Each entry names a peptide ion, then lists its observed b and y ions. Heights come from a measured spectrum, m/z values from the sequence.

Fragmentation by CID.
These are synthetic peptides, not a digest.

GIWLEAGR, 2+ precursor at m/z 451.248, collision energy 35
mass=171.113;height=9 (b2)|mass=175.119;height=1 (y1)|mass=232.140;height=7 (y2)|mass=273.156;height=2 (y5++)|mass=303.178;height=15 (y3)|mass=357.192;height=25 (b3)|mass=366.195;height=100 (y6++)|mass=422.737;height=7 (y7++)|mass=432.220;height=46 (y4)|mass=470.276;height=20 (b4)
mass=545.304;height=27 (y5)|mass=599.319;height=11 (b5)|mass=670.356;height=6 (b6)|mass=727.377;height=1 (b7)|mass=731.383;height=39 (y6)

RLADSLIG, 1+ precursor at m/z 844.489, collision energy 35
mass=270.192;height=2 (b2)|mass=341.230;height=7 (b3)|mass=456.257;height=100 (b4)|mass=543.289;height=5 (b5)|mass=656.373;height=10 (b6)|mass=769.457;height=24 (b7)

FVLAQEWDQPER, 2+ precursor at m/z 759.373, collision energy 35
mass=247.144;height=12 (b2)|mass=304.162;height=2 (y2)|mass=360.228;height=14 (b3)|mass=401.214;height=100 (y3)|mass=431.265;height=12 (b4)|mass=529.273;height=45 (y4)|mass=544.244;height=3 (y8++)|mass=559.324;height=13 (b5)|mass=579.762;height=2 (y9++)|mass=636.304;height=30 (y10++)
mass=644.300;height=38 (y5)|mass=685.839;height=3 (y11++)|mass=688.366;height=22 (b6)|mass=830.379;height=56 (y6)|mass=874.446;height=13 (b7)|mass=959.422;height=54 (y7)|mass=989.473;height=31 (b8)|mass=1087.480;height=49 (y8)|mass=1117.531;height=62 (b9)|mass=1158.517;height=38 (y9)
mass=1214.584;height=1 (b10)|mass=1271.601;height=23 (y10)|mass=1343.627;height=7 (b11)

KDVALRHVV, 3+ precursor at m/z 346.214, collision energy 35
mass=118.086;height=12 (y1)|mass=217.155;height=15 (y2)|mass=244.129;height=1 (b2)|mass=312.203;height=1 (y5++)|mass=354.214;height=1 (y3)|mass=397.256;height=22 (y7++)|mass=410.743;height=49 (b7++)|mass=454.769;height=100 (y8++)|mass=460.277;height=64 (b8++)|mass=510.315;height=2 (y4)
mass=623.399;height=1 (y5)|mass=694.436;height=3 (y6)

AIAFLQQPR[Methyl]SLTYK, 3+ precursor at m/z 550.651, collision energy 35
mass=185.128;height=6 (b2)|mass=256.166;height=4 (b3)|mass=403.234;height=3 (b4)|mass=439.758;height=2 (y7++)|mass=503.788;height=3 (y8++)|mass=516.318;height=3 (b5)|mass=567.817;height=11 (y9++)|mass=624.359;height=18 (y10++)|mass=697.893;height=30 (y11++)|mass=733.412;height=100 (y12++)

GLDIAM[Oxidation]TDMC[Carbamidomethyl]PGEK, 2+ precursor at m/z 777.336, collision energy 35
mass=276.155;height=3 (y2)|mass=286.140;height=14 (b3)|mass=333.177;height=3 (y3)|mass=399.224;height=8 (b4)|mass=418.667;height=3 (y7++)|mass=430.230;height=100 (y4)|mass=470.261;height=15 (b5)|mass=542.709;height=5 (y9++)|mass=578.228;height=8 (y10++)|mass=590.260;height=42 (y5)
mass=617.296;height=18 (b6)|mass=634.770;height=28 (y11++)|mass=692.283;height=21 (y12++)|mass=718.344;height=19 (b7)|mass=721.301;height=32 (y6)|mass=748.825;height=14 (y13++)|mass=833.371;height=14 (b8)|mass=836.328;height=44 (y7)|mass=937.375;height=55 (y8)|mass=964.411;height=18 (b9)
mass=1084.411;height=57 (y9)|mass=1124.442;height=59 (b10)|mass=1155.448;height=78 (y10)|mass=1221.495;height=2 (b11)|mass=1268.532;height=6 (y11)|mass=1278.516;height=3 (b12)|mass=1383.559;height=2 (y12)|mass=1407.559;height=23 (b13)

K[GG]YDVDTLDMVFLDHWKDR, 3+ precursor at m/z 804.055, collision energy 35
mass=261.121;height=3 (b3++)|mass=290.146;height=2 (y2)|mass=368.169;height=1 (b5++)|mass=371.193;height=19 (y5++)|mass=406.208;height=16 (b2)|mass=418.241;height=5 (y3)|mass=428.707;height=3 (y6++)|mass=475.235;height=3 (b7++)|mass=485.249;height=4 (y7++)|mass=521.235;height=11 (b3)
mass=532.748;height=3 (b8++)|mass=558.783;height=9 (y8++)|mass=598.269;height=4 (b9++)|mass=604.320;height=16 (y4)|mass=608.317;height=3 (y9++)|mass=620.304;height=14 (b4)|mass=647.803;height=4 (b10++)|mass=673.837;height=19 (y10++)|mass=721.337;height=8 (b11++)|mass=731.351;height=10 (y11++)
mass=735.331;height=11 (b5)|mass=741.379;height=25 (y5)|mass=777.879;height=8 (b12++)|mass=787.893;height=9 (y12++)|mass=835.393;height=1 (b13++)|mass=836.378;height=4 (b6)|mass=838.417;height=37 (y13++)|mass=856.406;height=15 (y6)|mass=895.930;height=30 (y14++)|mass=903.922;height=5 (b14++)
mass=945.464;height=53 (y15++)|mass=949.463;height=5 (b7)|mass=969.490;height=40 (y7)|mass=996.962;height=14 (b15++)|mass=1002.978;height=100 (y16++)|mass=1061.009;height=2 (b16++)|mass=1064.490;height=10 (b8)|mass=1084.510;height=37 (y17++)|mass=1116.558;height=15 (y8)|mass=1118.523;height=22 (b17++)
mass=1195.530;height=4 (b9)|mass=1215.627;height=6 (y9)|mass=1294.598;height=5 (b10)|mass=1346.667;height=5 (y10)|mass=1441.667;height=2 (b11)|mass=1461.694;height=4 (y11)|mass=1669.778;height=4 (b13)

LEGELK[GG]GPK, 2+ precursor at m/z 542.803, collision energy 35
mass=243.134;height=31 (b2)|mass=244.166;height=8 (y2)|mass=300.155;height=7 (b3)|mass=301.187;height=30 (y3)|mass=328.708;height=2 (y5++)|mass=393.229;height=1 (y6++)|mass=421.740;height=26 (y7++)|mass=429.198;height=11 (b4)|mass=469.751;height=2 (b8++)|mass=486.261;height=25 (y8++)
mass=542.282;height=2 (b5)|mass=656.409;height=23 (y5)|mass=784.420;height=24 (b6)|mass=785.452;height=12 (y6)|mass=841.441;height=6 (b7)|mass=842.473;height=100 (y7)|mass=938.494;height=4 (b8)|mass=971.516;height=5 (y8)

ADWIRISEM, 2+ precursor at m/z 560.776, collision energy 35
mass=187.071;height=6 (b2)|mass=279.101;height=21 (y2)|mass=366.133;height=18 (y3)|mass=373.151;height=28 (b3)|mass=421.730;height=4 (b7++)|mass=467.744;height=70 (y7++)|mass=479.217;height=39 (y4)|mass=486.235;height=82 (b4)|mass=525.258;height=4 (y8++)|mass=635.318;height=72 (y5)
mass=642.336;height=50 (b5)|mass=748.402;height=36 (y6)|mass=755.420;height=48 (b6)|mass=842.452;height=91 (b7)|mass=934.482;height=22 (y7)|mass=971.495;height=100 (b8)

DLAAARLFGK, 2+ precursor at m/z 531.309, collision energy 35
mass=204.134;height=13 (y2)|mass=229.118;height=32 (b2)|mass=300.155;height=23 (b3)|mass=351.203;height=13 (y3)|mass=371.193;height=8 (b4)|mass=381.735;height=16 (y7++)|mass=417.253;height=93 (y8++)|mass=442.230;height=2 (b5)|mass=464.287;height=8 (y4)|mass=473.795;height=100 (y9++)
mass=598.331;height=10 (b6)|mass=620.388;height=14 (y5)|mass=691.425;height=47 (y6)|mass=711.415;height=17 (b7)|mass=762.462;height=60 (y7)|mass=833.499;height=66 (y8)|mass=858.483;height=42 (b8)|mass=915.505;height=18 (b9)